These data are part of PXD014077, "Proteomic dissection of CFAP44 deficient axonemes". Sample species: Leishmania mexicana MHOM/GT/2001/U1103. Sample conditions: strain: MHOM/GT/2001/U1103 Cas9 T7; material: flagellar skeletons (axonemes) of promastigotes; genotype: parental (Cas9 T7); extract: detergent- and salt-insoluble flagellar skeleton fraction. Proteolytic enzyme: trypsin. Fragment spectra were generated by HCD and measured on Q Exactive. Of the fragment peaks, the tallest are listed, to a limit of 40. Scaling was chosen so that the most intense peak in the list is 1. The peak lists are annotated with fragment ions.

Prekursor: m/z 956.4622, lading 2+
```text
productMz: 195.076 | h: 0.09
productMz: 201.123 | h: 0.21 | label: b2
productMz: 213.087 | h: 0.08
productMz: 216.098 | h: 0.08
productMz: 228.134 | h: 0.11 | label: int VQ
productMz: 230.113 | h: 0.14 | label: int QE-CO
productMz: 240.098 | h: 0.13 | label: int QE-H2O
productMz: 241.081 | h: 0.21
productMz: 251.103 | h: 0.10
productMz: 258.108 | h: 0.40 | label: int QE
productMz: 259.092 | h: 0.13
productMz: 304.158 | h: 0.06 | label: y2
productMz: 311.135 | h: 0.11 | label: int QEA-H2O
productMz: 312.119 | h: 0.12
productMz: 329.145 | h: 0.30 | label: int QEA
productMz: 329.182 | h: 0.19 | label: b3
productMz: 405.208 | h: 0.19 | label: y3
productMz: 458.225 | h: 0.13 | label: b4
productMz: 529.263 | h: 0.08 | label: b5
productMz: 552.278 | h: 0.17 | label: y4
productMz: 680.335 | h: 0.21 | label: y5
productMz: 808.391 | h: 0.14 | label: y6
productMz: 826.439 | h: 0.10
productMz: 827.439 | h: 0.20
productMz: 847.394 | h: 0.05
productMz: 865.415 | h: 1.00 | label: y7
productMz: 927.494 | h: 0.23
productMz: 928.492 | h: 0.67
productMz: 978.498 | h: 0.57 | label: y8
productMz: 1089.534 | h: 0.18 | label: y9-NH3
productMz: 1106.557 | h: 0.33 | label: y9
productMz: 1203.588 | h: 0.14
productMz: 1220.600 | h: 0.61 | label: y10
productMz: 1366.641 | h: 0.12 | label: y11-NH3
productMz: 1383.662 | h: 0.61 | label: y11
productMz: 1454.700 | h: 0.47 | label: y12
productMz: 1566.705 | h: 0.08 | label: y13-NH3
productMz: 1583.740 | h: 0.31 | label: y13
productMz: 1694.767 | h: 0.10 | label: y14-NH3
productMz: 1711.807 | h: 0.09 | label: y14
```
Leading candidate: TVQEAYNQLGQQFTER 99%
Molecular formula: C82H126N24O29 | Calculated mass: 1910.9123 Da | Explained intensity: 76% | Bond coverage: 13 of 15 | From protein: Leucine-rich repeat-containing protein 51 (LMXM_07_0300, E9AL40) | Protein positions: 382-397 | Species: Leishmania mexicana | Neutral mass: 1910.910 Da